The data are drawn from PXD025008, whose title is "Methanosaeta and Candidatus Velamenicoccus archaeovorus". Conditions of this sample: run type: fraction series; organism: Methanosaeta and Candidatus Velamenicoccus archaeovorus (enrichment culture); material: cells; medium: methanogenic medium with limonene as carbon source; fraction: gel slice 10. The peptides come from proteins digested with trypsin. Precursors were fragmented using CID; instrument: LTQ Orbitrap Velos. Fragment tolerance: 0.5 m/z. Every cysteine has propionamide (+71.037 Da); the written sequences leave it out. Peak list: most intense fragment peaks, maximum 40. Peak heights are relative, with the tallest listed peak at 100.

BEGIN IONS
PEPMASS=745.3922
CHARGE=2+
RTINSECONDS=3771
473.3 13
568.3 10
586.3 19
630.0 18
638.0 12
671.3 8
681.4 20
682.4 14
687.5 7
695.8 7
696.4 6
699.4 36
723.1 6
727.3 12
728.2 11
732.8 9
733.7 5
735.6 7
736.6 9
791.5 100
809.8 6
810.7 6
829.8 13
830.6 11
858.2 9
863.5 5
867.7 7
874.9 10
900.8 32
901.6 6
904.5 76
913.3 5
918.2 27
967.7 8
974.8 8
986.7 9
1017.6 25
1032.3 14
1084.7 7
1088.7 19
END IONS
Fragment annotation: 791.5 y6, 904.5 y7, 1017.6 y8, 1088.7 y9, 638.0 y10 2+, 473.3 b4, 586.3 b5, 699.4 b6, 568.3 b5-H2O, 681.4 b6-H2O, 736.6 precursor-H2O 2+
Potential peptides: {"NTWAILPYNIER": "90%"}
Modified residues: none
Chemical formula: C69H104N18O19
Calculated mass: 1488.7725 Da
Mass error: -1.8 ppm
Cleavages seen: 5 of 11
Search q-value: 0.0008
Precursor neutral mass: 1488.770 Da
Stretches of unproven order: N1-T2, P7-R12